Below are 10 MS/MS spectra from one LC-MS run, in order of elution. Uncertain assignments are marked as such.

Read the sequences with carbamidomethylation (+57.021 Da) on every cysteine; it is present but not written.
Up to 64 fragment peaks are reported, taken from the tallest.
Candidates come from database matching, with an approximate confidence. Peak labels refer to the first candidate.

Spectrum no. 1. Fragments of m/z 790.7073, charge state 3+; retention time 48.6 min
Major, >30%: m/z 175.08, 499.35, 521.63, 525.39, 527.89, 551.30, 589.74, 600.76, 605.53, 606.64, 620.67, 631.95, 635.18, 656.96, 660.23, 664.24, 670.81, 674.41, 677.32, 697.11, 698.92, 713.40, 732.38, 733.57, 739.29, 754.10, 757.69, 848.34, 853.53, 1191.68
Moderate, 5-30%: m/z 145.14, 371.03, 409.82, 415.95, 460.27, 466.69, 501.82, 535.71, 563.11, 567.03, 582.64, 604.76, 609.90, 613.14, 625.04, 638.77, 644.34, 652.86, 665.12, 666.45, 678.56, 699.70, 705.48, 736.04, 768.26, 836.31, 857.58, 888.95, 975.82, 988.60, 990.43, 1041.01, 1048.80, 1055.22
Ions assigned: 175.08 = y1; 589.74 = b11(2+); 613.14 = b13-H3PO4(2+); 635.18 = y7; 652.86 = b13-H2O(2+); 732.38 = y8; 733.57 = y8+i; 757.69 = prec-H3PO4(3+); 768.26 = y18(2+); 990.43 = y11; 1191.68 = y14
Top hit: KRPTS(+79.97)PSISGSGSGGNSPSSSAGAR as its M+1 isotope (confidence 45%) / KRPTSPSISGSGSGGNS(+79.97)PSSSAGAR as its M+1 isotope (confidence 10%) / KRPTSPS(+79.97)ISGSGSGGNSPSSSAGAR as its M+1 isotope (confidence 5%) / KRPT(+79.97)SPSISGSGSGGNSPSSSAGAR as its M+1 isotope (confidence 5%)

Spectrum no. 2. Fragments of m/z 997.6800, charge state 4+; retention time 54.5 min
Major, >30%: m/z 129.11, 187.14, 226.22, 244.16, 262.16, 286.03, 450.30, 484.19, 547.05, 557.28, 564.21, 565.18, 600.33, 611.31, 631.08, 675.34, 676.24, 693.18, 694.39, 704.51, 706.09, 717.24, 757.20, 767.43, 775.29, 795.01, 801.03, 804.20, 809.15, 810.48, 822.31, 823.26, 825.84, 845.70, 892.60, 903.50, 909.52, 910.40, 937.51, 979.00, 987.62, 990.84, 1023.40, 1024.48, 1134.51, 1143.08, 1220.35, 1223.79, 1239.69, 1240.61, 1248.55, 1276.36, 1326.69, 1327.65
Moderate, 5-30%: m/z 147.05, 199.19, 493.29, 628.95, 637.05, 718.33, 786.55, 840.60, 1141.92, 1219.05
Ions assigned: 129.11 = y1-H2O; 147.05 = y1; 187.14 = b2; 262.16 = y2; 450.30 = y4; 564.21 = y5; 693.18 = y6; 767.43 = b14(2+); 775.29 = b7; 822.31 = y7; 903.50 = b8; 909.52 = y8; 910.40 = y8+i; 1023.40 = y9; 1024.48 = y9+i; 1141.92 = y20(2+); 1219.05 = y22-H2O(2+); 1239.69 = y11; 1240.61 = y11+i; 1326.69 = y12; 1327.65 = y12+i
Top hit: VSTKDDEQSNEDNATANNQKDEN(+0.98)ISSENSEENTSDK (confidence 15%) / VSTKDDEQSNEDNATANN(+0.98)QKDENISSENSEENTSDK (confidence 15%) / VSTKDDEQSNEDNATANNQKDENISSEN(+0.98)SEENTSDK (confidence 15%) / VSTKDDEQSNEDNATAN(+0.98)NQKDENISSENSEENTSDK (confidence 10%)

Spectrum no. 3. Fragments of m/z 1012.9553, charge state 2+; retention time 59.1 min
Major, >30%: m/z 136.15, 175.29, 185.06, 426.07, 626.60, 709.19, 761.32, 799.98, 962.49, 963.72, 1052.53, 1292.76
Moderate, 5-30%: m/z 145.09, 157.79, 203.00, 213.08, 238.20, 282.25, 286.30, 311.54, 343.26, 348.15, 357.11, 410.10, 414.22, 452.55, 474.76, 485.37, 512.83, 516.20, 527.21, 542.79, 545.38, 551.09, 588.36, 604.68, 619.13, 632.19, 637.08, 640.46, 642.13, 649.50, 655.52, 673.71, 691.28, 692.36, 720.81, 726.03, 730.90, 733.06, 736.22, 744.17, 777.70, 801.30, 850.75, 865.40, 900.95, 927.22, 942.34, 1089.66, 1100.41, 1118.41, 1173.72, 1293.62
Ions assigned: 175.29 = y1 or a2; 185.06 = b2-H2O; 203.00 = b2; 286.30 = b3-H2O; 545.38 = b6-H2O; 604.68 = y5; 691.28 = y6; 865.40 = y8; 962.49 = y9; 1292.76 = y13-H3PO4; 1293.62 = y13-H3PO4+i
Top hit: TTTASTASSSS(+79.97)PSSSSQTIR as its M+1 isotope (confidence 65%) / TTTASTASSS(+79.97)SPSSSSQTIR as its M+1 isotope (confidence 10%) / TTTASTAS(+79.97)SSSPSSSSQTIR as its M+1 isotope (confidence 5%) / TTTASTASS(+79.97)SSPSSSSQTIR as its M+1 isotope (confidence 5%)

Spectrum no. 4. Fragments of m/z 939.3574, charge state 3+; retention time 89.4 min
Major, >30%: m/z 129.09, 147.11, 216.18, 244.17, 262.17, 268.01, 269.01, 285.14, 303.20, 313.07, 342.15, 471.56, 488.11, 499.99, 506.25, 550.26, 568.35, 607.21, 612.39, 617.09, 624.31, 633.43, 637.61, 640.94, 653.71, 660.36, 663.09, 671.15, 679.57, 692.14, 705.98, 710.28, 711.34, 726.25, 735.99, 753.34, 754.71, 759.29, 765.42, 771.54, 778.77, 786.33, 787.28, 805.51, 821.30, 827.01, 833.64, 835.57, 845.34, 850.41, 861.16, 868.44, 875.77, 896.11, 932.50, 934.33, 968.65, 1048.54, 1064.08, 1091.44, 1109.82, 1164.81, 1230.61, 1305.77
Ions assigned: 129.09 = y1-H2O; 147.11 = y1; 216.18 = b2; 262.17 = y2; 506.25 = y4; 607.21 = y5; 679.57 = b11(2+); 821.30 = y7; 835.57 = b14-H3PO4(2+); 934.33 = y8 or y15(2+); 1048.54 = y9 or y17(2+)
Top hit: TNNCDDNNDS(+79.97)KET(+79.97)VNLDVTEDDK as its M+1 isotope (confidence 65%) / T(+79.97)NNCDDNNDS(+79.97)KETVNLDVTEDDK as its M+1 isotope (confidence 25%) / T(+79.97)NNCDDNNDSKET(+79.97)VNLDVTEDDK as its M+1 isotope (confidence 5%)

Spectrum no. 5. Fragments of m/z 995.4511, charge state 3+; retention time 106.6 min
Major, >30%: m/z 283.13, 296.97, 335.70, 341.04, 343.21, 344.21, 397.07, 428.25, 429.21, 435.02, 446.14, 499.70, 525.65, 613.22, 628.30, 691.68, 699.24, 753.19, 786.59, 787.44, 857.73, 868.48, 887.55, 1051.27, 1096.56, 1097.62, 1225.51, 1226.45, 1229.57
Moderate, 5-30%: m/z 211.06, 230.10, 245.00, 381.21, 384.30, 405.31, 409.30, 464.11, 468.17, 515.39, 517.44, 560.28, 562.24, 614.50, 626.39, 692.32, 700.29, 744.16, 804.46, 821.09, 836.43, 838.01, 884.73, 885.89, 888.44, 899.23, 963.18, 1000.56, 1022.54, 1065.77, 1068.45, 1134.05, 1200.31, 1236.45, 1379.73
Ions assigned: 211.06 = b2-NH3; 343.21 = b3; 435.02 = b8(2+); 446.14 = y4; 515.39 = y5-H3PO4; 613.22 = y5; 628.30 = y6-H3PO4; 699.24 = b13(2+) or y7-H3PO4; 753.19 = b7; 868.48 = b8; 885.89 = b16(2+); 887.55 = y9-H3PO4; 888.44 = y9-H3PO4+i; 1000.56 = y10-H3PO4; 1068.45 = a10; 1096.56 = b10; 1225.51 = b11; 1226.45 = b11+i; 1229.57 = y12-H3PO4
Top hit: RADQGPQDEVEATQMNDLTSAIS(+79.97)PSSR as its M+1 isotope (confidence 90%)

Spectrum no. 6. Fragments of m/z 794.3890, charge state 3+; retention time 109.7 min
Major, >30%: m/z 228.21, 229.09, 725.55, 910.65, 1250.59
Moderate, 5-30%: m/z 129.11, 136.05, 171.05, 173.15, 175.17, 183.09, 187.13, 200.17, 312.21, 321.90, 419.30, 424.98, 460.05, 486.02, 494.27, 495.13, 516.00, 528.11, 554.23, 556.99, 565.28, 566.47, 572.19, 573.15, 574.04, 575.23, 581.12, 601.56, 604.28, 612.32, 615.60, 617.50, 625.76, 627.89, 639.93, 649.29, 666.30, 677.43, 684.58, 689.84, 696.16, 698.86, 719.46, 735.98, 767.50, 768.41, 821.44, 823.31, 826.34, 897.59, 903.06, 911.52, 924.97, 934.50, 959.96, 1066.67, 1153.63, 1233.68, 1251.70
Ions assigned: 175.17 = y1; 200.17 = a2; 228.21 = b2; 312.21 = y2; 556.99 = b10-H2O(2+); 565.28 = b11-H3PO4(2+); 625.76 = y11(2+); 767.50 = y14-H3PO4(2+); 934.50 = y8-H2O; 959.96 = y17(2+); 1066.67 = y9; 1153.63 = y10; 1250.59 = y11; 1251.70 = y11+i
Top hit: VQFSTSVLST(+79.97)PSNEGNNLIHR as its M+1 isotope (confidence 35%) / VQFSTSVLS(+79.97)TPSNEGNNLIHR as its M+1 isotope (confidence 25%) / VQFST(+79.97)SVLSTPSNEGNNLIHR as its M+1 isotope (confidence 15%) / VQFSTS(+79.97)VLSTPSNEGNNLIHR as its M+1 isotope (confidence 15%)

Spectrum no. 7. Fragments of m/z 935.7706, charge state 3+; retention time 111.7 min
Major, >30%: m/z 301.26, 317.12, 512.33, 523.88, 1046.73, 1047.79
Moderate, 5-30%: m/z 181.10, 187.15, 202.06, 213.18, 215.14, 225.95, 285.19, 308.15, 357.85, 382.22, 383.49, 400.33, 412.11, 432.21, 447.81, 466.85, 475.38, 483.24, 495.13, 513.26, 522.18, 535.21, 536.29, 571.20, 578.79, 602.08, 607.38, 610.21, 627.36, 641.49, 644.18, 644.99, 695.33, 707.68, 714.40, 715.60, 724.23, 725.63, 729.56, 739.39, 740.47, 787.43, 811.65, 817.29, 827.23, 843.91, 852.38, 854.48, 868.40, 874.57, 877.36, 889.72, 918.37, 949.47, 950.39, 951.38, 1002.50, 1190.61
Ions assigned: 202.06 = b2; 301.26 = y3; 317.12 = b3; 475.38 = y9(2+); 512.33 = y5; 513.26 = y5+i; 523.88 = y10(2+); 607.38 = y6-H2O or b12-H3PO4(2+); 627.36 = b6-H3PO4; 715.60 = b14-H3PO4(2+); 739.39 = y7; 787.43 = b16-H3PO4(2+); 852.38 = y8; 877.36 = b8-H2O; 949.47 = y9; 950.39 = y9+i; 1046.73 = y10; 1190.61 = y12
Top hit: SNDVQT(+79.97)IGNTSNTDSGSPPLNLPNGPK as its M+1 isotope (confidence 20%) / SNDVQTIGNTSNTDS(+79.97)GSPPLNLPNGPK as its M+1 isotope (confidence 20%) / SNDVQTIGNTS(+79.97)NTDSGSPPLNLPNGPK as its M+1 isotope (confidence 15%) / SNDVQTIGNTSNT(+79.97)DSGSPPLNLPNGPK as its M+1 isotope (confidence 10%)

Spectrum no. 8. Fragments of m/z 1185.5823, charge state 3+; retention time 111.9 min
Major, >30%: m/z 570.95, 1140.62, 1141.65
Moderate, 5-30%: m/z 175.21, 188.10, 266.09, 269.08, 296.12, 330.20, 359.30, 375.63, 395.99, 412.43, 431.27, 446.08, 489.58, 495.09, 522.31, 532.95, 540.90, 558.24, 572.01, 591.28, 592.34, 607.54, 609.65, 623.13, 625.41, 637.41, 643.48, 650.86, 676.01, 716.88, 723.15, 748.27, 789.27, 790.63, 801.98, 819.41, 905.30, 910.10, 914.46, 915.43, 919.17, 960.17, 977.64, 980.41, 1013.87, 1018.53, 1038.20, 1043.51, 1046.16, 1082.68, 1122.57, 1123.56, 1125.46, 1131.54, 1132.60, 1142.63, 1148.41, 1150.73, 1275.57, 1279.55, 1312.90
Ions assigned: 175.21 = y1; 330.20 = b3; 431.27 = y3; 522.31 = y9(2+); 570.95 = y10(2+); 1043.51 = y9; 1122.57 = y10-H2O; 1123.56 = y10-NH3; 1140.62 = y10; 1275.57 = y23(2+)
Top hit: NSQIS(+79.97)PPNSQIPINSQTLSQAQPPAQSQTQQR as its M+1 isotope (confidence 60%)

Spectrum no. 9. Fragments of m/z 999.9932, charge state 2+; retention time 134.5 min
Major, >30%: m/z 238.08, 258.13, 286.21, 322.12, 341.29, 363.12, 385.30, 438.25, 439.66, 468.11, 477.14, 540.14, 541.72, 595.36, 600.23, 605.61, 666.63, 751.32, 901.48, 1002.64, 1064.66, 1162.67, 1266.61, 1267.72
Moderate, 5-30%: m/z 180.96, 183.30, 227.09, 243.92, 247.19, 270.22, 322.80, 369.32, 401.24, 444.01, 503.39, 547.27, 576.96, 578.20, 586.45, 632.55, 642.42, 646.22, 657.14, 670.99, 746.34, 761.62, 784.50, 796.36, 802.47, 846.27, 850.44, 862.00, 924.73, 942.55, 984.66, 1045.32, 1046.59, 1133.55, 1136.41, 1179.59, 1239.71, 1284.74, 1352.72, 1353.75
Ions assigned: 270.22 = y2-H2O; 322.12 = b3; 385.30 = y3; 595.36 = y5; 751.32 = y7-H3PO4; 1064.66 = y10-H3PO4; 1162.67 = y10; 1352.72 = y13-H3PO4; 1353.75 = y13-H3PO4+i
Top hit: SSFLLSSNPTDSS(+79.97)PIPLR as its M+1 isotope (confidence 50%) / SSFLLSSNPTDS(+79.97)SPIPLR as its M+1 isotope (confidence 10%)

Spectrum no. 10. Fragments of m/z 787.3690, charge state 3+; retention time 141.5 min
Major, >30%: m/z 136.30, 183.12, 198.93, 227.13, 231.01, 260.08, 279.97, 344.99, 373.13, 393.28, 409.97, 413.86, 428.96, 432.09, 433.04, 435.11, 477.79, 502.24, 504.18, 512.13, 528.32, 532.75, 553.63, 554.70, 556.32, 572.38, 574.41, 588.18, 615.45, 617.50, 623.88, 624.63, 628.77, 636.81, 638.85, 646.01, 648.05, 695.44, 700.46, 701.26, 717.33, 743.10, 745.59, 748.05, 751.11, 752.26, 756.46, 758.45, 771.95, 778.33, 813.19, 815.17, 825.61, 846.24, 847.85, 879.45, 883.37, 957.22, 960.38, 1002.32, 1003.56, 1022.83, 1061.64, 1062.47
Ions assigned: 183.12 = b2-H3PO4; 260.08 = y2; 373.13 = y3; 502.24 = y4; 615.45 = y5; 700.46 = b12(2+); 960.38 = y8; 1061.64 = y9; 1062.47 = y9+i
Top hit: VT(+79.97)ESETEDEVVTESELELIK as its M+1 isotope (confidence 55%) / VTES(+79.97)ETEDEVVTESELELIK as its M+1 isotope (confidence 25%) / VTESET(+79.97)EDEVVTESELELIK as its M+1 isotope (confidence 10%)

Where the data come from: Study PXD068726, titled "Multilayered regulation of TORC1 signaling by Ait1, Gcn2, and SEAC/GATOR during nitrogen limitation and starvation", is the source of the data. The sample was prepared from Saccharomyces cerevisiae. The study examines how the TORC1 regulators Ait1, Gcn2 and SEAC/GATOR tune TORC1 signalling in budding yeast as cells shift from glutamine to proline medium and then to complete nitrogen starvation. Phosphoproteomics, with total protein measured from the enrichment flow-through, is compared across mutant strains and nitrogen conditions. Enzymatic digestion was performed using trypsin. Instrument of acquisition: Orbitrap Fusion Lumos. Fragments were measured at unit resolution, so match them within 0.5 m/z.